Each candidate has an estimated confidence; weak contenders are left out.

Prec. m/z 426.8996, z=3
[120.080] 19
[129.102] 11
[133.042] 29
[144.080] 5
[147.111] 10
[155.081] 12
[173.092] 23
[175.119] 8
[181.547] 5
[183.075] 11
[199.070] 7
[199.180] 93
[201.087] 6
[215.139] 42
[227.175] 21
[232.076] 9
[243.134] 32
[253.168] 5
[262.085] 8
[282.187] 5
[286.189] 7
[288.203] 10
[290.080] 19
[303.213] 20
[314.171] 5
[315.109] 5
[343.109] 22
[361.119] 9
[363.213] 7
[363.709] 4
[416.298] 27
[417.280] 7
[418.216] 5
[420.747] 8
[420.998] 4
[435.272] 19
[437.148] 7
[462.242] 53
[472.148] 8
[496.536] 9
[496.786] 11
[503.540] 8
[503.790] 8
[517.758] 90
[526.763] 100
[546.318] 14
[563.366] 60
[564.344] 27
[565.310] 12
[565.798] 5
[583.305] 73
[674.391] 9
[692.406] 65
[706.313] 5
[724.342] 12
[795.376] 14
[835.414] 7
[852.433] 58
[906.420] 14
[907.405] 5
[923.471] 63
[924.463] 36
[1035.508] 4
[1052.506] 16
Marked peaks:
- y1 +K, 147.111
- y2 +R, 303.213
- y3 +L, 416.298
- y4 +F, 563.366
- y4++, 282.187
- y5 +E, 692.406
- y6 +C(cam), 852.433
- y7 +A, 923.471
- y7++, 462.242
- y8 +E, 1052.506
- y8++, 526.763
- y9++ +L, 583.305
- b2 +LL, 227.175
- y1-H2O, 129.102
- y2-NH3, 286.189
- y5-H2O, 674.391
- y6-NH3, 835.414
- y6-NH3++, 418.216
- y8-H2O++, 517.758
- a2, 199.180
- EA-CO internal, 173.092
- EA-H2O internal, 183.075
- EA internal, 201.087
- LE-CO internal, 215.139
- AC(cam) internal, 232.076
- LE internal, 243.134
- C(cam)E-CO internal, 262.085
- C(cam)E internal, 290.080
- LEA internal, 314.171
- EAC(cam)-H2O internal, 343.109
- EAC(cam) internal, 361.119
- C(cam)EF internal, 437.148
- imm(F), 120.080
- imm(C(cam)), 133.042
Potential peptides:
  LLEAC(cam)EFLRK | 0.99
Formula: C57H95N15O16S
Monoisotopic mass: 1277.6802 Da
Backbone bonds with an ion: 9 of 9
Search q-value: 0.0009
From protein: Lactotransferrin (LTF, P02788)
Residues: 701-710
Neutral mass: 1277.677 Da

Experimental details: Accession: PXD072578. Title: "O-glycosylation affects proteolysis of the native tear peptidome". This sample is of Homo sapiens origin. Digestion protocol: none (no protease). MS instrument: Orbitrap Eclipse | fragmentation: HCD.